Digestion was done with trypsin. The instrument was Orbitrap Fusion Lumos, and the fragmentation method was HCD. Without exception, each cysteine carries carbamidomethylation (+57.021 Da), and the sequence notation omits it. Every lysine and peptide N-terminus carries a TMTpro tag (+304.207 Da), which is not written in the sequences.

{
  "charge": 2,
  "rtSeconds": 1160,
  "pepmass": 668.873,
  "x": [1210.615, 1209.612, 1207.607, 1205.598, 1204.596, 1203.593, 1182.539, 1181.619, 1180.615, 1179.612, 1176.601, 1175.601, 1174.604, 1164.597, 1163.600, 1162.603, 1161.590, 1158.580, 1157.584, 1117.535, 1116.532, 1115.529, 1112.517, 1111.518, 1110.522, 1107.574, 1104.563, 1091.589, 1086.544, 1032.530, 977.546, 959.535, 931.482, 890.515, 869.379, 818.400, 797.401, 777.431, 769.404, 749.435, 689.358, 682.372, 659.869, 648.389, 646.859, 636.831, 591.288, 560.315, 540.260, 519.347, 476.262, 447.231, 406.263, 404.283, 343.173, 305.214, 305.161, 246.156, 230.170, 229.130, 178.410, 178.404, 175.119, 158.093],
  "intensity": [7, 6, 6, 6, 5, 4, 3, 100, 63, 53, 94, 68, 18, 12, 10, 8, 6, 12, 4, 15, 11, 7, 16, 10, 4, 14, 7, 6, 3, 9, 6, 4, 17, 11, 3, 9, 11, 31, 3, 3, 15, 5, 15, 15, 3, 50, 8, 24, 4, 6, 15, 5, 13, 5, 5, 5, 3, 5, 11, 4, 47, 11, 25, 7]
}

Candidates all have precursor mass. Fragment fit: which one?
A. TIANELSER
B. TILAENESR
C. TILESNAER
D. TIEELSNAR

D
Matched b and y ions stand at 5 for A, 5 for B, 5 for C and 14 for D.

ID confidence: confident, 99%
Peak labels:
- 158.093: y1-NH3
- 175.119: y1
- 229.130: y2-NH3
- 246.156: y2
- 305.214: intact tag
- 343.173: y3-NH3
- 406.263: b1
- 447.231: y4
- 519.347: b2
- 560.315: y5
- 648.389: b3
- 659.869: precursor-H2O^2
- 689.358: y6
- 749.435: a4
- 777.431: b4
- 818.400: y7
- 890.515: b5
- 931.482: y8
- 959.535: b6-H2O
- 977.546: b6
- 1091.589: b7